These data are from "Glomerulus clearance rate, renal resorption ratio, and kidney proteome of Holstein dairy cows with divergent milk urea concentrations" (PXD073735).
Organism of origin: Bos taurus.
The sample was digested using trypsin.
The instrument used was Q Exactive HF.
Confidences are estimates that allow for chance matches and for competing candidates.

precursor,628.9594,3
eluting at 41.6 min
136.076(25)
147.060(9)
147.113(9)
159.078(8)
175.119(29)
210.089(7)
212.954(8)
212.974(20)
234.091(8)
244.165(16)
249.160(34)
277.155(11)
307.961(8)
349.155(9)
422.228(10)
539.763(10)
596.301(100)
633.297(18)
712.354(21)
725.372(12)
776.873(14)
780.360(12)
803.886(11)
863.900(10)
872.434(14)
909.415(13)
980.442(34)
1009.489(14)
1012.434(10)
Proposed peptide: ASC(+71.04)ESDVLHFTSTTTSK
Estimated confidence: 90%
Other candidates: n/a
PTMs: propionamide on C3
Precursor error: -0.4 ppm
Explained intensity: 20%
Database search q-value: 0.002
Order taken from the database: A1-S2, S5-L8, T11-S16
Marked peaks:
- 147.113: y1
- 159.078: b2
- 712.354: y13^2
- 725.372: y7
- 776.873: y14^2
- 863.900: y15^2
- 872.434: y8
- 1009.489: y9